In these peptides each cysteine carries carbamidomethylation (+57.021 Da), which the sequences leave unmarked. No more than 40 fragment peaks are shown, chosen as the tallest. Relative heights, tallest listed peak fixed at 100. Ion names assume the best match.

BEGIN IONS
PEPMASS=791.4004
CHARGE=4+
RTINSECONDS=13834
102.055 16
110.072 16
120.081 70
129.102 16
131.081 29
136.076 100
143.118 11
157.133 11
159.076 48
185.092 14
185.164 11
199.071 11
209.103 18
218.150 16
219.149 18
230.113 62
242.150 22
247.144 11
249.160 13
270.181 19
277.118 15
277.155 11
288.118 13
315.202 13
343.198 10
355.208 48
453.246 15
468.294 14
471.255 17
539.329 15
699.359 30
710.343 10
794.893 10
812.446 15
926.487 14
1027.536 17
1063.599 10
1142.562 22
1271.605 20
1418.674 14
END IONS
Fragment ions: E immonium 102.055, H immonium 110.072, F immonium 120.081, y1-H2O 129.102, a2 131.081, Y immonium 136.076, b2 159.076, int HA 209.103, y2 218.150, b3 230.113, int LQ 242.150, int YL-CO 249.160, int LVG 270.181, int FE 277.118, int YL 277.155, int EAS 288.118, a4 315.202, b4 343.198, y3 355.208, b6-H2O 453.246, y4 468.294, b6 471.255, y5 539.329, y6 699.359, y14²⁺ 794.893, y7 812.446, y8 926.487, y9 1027.536, y10 1142.562, y11 1271.605, y12 1418.674
Candidates:
1) SAAIGALQEASEAYLVGLFEDTNLCAIHAK - 99%
Modified residues: only the fixed ones
Monoisotopic mass: 3161.5703 Da
Bond coverage: 16 of 29
Protein match: Histone H3.3 (H3-3A, P84243)
Residues: 87-116
Taxon: Homo sapiens
Neutral mass: 3161.572 Da

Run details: This sample is of Homo sapiens origin. Recorded for this sample: material: peripheral blood mononuclear cells; treatment: inflammatory stimulation; extract: nuclear proteins; method: Q Exactive LC-MS/MS. The experiment used HCD for fragmentation.